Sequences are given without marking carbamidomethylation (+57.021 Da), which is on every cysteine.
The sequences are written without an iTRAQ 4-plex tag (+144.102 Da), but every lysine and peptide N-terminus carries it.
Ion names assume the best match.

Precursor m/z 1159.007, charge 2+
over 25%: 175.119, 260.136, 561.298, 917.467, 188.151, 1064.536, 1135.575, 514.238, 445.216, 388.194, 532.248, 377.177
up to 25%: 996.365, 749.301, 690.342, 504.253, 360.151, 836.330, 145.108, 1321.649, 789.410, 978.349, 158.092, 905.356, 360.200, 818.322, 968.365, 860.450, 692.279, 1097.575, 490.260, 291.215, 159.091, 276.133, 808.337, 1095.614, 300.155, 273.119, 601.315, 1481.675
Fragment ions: intact tag (145.11), y1-NH3 (158.09), Imm-W (159.09), y1 (175.12), b1 (260.14), y2-NH3 (273.12), internal AFG (276.13), internal AVE (300.16), y3-NH3 (360.15), a2 (360.20), y3 (377.18), b2 (388.19), b3 (445.22), y4 (490.26), a4 (504.25), b4-H2O (514.24), b4 (532.25), y5 (561.30), y6 (690.34), b5 (692.28), b6 (749.30), y7 (789.41), a7 (808.34), b7-H2O (818.32), b7 (836.33), y8 (860.45), y9 (917.47), a8 (968.37), b8-H2O (978.35), b8 (996.37), y10 (1064.54), y11 (1135.58), y12 (1321.65), y13 (1481.68)
Putative peptide: DQGSCGSCWAFGAVEAISDR [0.99]
Mods: only the fixed ones
Molecular formula: C93[13C]3H145N28[15N]O34S2
Matched intensity: 89%
Bonds covered: 18 of 19
Neutral mass: 2315.999 Da

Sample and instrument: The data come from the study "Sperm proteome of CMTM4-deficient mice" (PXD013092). Origin (species): Mus musculus. Experimental condition: material: sperm; itraq mix: Cmtm4 knockout and wild type. Proteolytic enzyme: trypsin. Spectrometer: Q Exactive.